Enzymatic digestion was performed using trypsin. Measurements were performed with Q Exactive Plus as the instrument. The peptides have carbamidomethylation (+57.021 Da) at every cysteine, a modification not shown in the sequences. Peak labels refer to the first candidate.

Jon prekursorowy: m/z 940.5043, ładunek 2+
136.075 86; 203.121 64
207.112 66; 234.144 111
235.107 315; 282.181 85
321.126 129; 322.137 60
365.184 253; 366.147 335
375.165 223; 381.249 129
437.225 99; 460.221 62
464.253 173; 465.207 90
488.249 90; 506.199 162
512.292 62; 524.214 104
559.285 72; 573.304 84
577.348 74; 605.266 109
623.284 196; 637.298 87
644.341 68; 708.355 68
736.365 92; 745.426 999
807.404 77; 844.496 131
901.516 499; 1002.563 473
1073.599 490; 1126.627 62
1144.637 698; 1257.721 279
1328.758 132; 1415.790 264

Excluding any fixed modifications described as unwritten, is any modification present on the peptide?
The answer is no.

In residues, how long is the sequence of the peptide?
Peptide length = 19 residues.

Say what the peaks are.
immonium Y (136.08), a2 (207.11), y2 (234.14), b2 (235.11), int PAL (282.18), y3 (365.18), b3 (366.15), int VPAL (381.25), y4 (464.25), int PALVM (512.29), b6 (623.28), b7 (736.37), y7 (745.43), b8 (807.40), y8 (844.50), y9 (901.52), y10 (1002.56), y11 (1073.60), y12-H2O (1126.63), y12 (1144.64), y13 (1257.72), y14 (1328.76), y15 (1415.79)

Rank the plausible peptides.
YAMVSAIAATGVPALVMSK
Match probability: 0.99

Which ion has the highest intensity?
The ion at m/z 745.426 is y7, corresponding to the last 7 residues (PALVMSK), charge 1+.

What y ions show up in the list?
y2, y3, y4, y7, y8, y9, y10, y11, y12, y13, y14 and y15.

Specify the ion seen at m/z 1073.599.
The signal at m/z 1073.599 is annotated y11: the last 11 residues (ATGVPALVMSK), charge 1+.

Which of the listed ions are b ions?
b2, b3, b6, b7 and b8.